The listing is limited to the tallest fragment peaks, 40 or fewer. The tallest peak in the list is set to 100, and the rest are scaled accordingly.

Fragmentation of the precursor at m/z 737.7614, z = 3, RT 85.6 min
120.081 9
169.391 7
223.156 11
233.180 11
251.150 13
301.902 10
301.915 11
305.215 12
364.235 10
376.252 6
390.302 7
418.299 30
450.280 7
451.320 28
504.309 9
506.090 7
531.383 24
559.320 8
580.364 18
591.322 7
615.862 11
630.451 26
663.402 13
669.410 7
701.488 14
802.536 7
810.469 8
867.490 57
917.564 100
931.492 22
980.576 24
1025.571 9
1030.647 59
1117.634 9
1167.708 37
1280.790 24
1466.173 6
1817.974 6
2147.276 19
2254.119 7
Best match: (tmtpro)-ILVATDIHLGFM(ox)EK(tmtpro) (0.99)
Elemental formula: C89[13C]14H169N19[15N]4O27S
Precursor error: -0.3 ppm
Bonds covered: 12 of 13
Measured neutral mass: 2210.262 Da
Stretches of unproven order: F11-M12
Identified fragments:
120.081 9 immonium F
169.391 7 n/a
223.156 11 internal-IH-CO
233.180 11 n/a
251.150 13 internal-IH
301.902 10 n/a
301.915 11 n/a
305.215 12 whole tag
364.235 10 internal-IHL
376.252 6 n/a
390.302 7 a1
418.299 30 b1
450.280 7 n/a
451.320 28 y1
504.309 9 n/a
506.090 7 n/a
531.383 24 b2
559.320 8 y7-CH4SO 2+
580.364 18 y2
591.322 7 y7 2+
615.862 11 n/a
630.451 26 b3
663.402 13 y3-CH4SO
669.410 7 b10 2+
701.488 14 b4
802.536 7 b5
810.469 8 y4-CH4SO
867.490 57 y5-CH4SO
917.564 100 b6
931.492 22 y5
980.576 24 y6-CH4SO
1025.571 9 n/a
1030.647 59 b7
1117.634 9 y7-CH4SO
1167.708 37 b8
1280.790 24 b9
1466.173 6 n/a
1817.974 6 n/a
2147.276 19 n/a
2254.119 7 n/a

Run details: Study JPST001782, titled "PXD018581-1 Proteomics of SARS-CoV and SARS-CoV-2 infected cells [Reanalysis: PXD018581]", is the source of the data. Digestion enzyme: trypsin. Data were collected on Q Exactive HF-X.